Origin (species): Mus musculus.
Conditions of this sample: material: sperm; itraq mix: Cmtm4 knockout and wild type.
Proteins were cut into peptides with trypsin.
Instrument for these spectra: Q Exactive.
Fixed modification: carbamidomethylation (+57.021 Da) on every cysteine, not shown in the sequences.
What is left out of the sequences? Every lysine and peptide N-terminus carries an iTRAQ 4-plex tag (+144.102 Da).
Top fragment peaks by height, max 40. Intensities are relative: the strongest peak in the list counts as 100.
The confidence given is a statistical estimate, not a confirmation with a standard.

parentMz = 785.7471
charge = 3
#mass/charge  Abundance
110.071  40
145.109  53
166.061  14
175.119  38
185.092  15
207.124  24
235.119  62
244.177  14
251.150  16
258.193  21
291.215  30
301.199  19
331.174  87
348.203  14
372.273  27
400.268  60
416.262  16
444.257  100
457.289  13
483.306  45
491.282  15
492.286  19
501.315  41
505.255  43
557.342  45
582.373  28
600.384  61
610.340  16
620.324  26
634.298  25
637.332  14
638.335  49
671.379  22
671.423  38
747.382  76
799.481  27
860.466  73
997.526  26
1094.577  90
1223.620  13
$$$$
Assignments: 175.119 = y(1)+ +R, 505.255 = y(4)+ +ACV, 634.298 = y(5)+ +E, 747.382 = y(6)+ +L, 860.466 = y(7)+ +L, 997.526 = y(8)+ +H, 1094.577 = y(9)+ +P, 1223.620 = y(10)+ +E, 244.177 = b(1)+ +V, 301.199 = b(2)+ +G, 400.268 = b(3)+ +V, 501.315 = b(4)+ +T, 600.384 = b(5)+ +V, 671.423 = b(6)+ +A, 799.481 = b(7)+ +Q, 483.306 = b(4)-H2O+, 582.373 = b(5)-H2O+, 372.273 = a(3)+, 207.124 = int PH-CO, 235.119 = int PH, 251.150 = int HL, 348.203 = int PHL, 110.071 = immonium H, 145.109 = intact tag
Likeliest peptide: VGVTVAQTTMEPHLLEACVR
How sure: 99%
PTMs: only the fixed ones | Intensity explained: 65% | Backbone bonds with an ion: 15 of 19 | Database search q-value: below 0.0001 | Protein: Glutamine--tRNA ligase (Qars1, Q8BML9) | Location: 539-558 | Species: Mus musculus | Observed mass: 2354.219 Da | Residues the ladder does not order: T8-M10, A17-V19